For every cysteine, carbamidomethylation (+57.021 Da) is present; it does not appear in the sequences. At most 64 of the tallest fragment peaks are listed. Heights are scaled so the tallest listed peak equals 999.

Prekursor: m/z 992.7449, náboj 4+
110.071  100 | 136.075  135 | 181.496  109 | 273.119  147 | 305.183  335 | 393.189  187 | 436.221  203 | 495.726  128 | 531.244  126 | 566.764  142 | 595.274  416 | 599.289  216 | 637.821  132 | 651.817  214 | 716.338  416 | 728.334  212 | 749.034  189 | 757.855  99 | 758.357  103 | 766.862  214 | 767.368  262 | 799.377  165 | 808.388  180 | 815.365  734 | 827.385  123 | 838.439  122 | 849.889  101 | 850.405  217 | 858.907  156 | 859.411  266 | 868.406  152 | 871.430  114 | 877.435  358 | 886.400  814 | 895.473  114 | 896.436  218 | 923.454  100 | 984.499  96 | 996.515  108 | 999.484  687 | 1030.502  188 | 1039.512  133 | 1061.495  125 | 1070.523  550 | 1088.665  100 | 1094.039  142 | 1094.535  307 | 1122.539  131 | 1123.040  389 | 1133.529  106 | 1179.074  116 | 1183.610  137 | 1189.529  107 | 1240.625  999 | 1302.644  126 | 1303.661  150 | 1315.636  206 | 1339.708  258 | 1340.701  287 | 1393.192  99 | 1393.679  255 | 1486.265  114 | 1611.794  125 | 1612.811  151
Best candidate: TPGHPEAHYAAGIETTTGPLGQGISNAVGLALASEYMSAK [0.99]
Formula: C173H271N47O58S
Theoretical neutral mass: 3966.9422 Da
Precursor mass error: +2.1 ppm
Cleavages seen: 24 of 39
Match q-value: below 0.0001
Organism: Toxoplasma gondii
Peaks accounted for: 1240.625 -> y(12) | 886.400 -> y(8) | 815.365 -> y(7) | 999.484 -> y(9) | 1070.523 -> y(10) | 716.338 -> b(14)^2 | 595.274 -> b(12)^2 | 305.183 -> y(3) | 1094.535 -> b(22)^2 M+1 | 1340.701 -> y(13) M+1 | 859.411 -> b(17)-H2O^2 M+1 | 767.368 -> b(15)^2 M+1 | 1339.708 -> y(13) | 896.436 -> b(18)^2 | 599.289 -> y(5) | 651.817 -> b(13)^2 | 766.862 -> b(15)^2 | 728.334 -> y(6) | 436.221 -> y(4) | 393.189 -> b(4) | 808.388 -> b(16)-H2O^2 | 858.907 -> b(17)-H2O^2 | 1612.811 -> y(16) M+1 | 273.119 -> int(SNA) | 566.764 -> b(11)^2 | 1094.039 -> b(22)^2 | 1183.610 -> y(11) | 136.075 -> immonium Y | 1122.539 -> b(23)^2 | 495.726 -> b(9)^2 | 531.244 -> b(10)^2 | 1302.644 -> b(13) | 1061.495 -> b(10) | 1611.794 -> y(16) | 827.385 -> b(8) | 1179.074 -> b(24)^2 | 1189.529 -> b(12) | 758.357 -> b(15)-H2O^2 M+1 | 110.071 -> immonium H | 757.855 -> b(15)-H2O^2 | 1393.192 -> b(29)^2

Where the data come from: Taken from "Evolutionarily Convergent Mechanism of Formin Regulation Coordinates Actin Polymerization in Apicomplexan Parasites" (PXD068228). organism=Toxoplasma gondii ME49. Experimental condition: strain: ME49; extract: in-gel tryptic digest. The digestion used trypsin. Analysis was carried out on Orbitrap Eclipse.